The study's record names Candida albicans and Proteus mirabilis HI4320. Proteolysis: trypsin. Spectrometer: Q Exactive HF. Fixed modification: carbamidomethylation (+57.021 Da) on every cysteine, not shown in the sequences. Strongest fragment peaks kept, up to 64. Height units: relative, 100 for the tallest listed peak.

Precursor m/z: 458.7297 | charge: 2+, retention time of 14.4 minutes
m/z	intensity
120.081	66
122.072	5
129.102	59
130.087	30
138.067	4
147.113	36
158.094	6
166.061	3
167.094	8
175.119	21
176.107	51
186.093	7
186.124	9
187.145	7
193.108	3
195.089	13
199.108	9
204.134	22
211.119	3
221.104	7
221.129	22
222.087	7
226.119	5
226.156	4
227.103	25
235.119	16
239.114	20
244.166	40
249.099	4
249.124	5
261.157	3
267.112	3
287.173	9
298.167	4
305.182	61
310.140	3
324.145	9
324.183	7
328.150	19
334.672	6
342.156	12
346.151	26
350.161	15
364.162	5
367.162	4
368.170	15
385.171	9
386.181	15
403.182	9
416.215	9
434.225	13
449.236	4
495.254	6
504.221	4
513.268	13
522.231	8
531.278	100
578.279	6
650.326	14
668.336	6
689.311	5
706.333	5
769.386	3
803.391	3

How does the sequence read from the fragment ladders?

Since the precursor at m/z 458.7297 has charge 2+, its neutral mass is 915.445 Da.

The y-ion series, read from the C-terminus, with a start of 19.018 (water plus a proton):
y1 147.113: +128.095 = K
y2 204.134: +57.021 = G
y3 305.182: +101.048 = T
y4 434.225: +129.043 = E
y5 531.278: +97.053 = P
y6 668.336: +137.058 = H
y7 769.386: +101.050 = T
Last y ion to whole peptide (MH+): 147.07 = F

b series, read from the N-terminus, beginning at a proton (1.007):
b2 249.124: +248.117 = maybe F + T; order not shown
b3 386.181: +137.057 = H

The matching peptide is FTHPETGK; 915.445 Da is its calculated mass.

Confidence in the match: 0.99
Annotation: 147.113 [y1] | 204.134 [y2] | 305.182 [y3] | 434.225 [y4] | 531.278 [y5] | 668.336 [y6] | 334.672 [y6(2+)] | 769.386 [y7] | 249.124 [b2] | 386.181 [b3] | 129.102 [y1-H2O] | 130.087 [y1-NH3] | 186.124 [y2-H2O] | 287.173 [y3-H2O] | 416.215 [y4-H2O] | 513.268 [y5-H2O] | 650.326 [y6-H2O] | 368.170 [b3-H2O] | 221.129 [a2] | 199.108 [int(PE-CO)] | 211.119 [int(TH-CO)] | 221.104 [int(TH-H2O)] | 227.103 [int(PE)] | 235.119 [int(HP)] | 239.114 [int(TH)] | 310.140 [int(PET-H2O)] | 328.150 [int(PET)] | 346.151 [int(HPE-H2O)] | 364.162 [int(HPE)] | 385.171 [int(PETG)] | 120.081 [F immonium]
Another precursor seems to contribute: IPQESGGTK (2+), giving 449.236 [y5] | 578.279 [y6] | 706.333 [y7] | 803.391 [y8]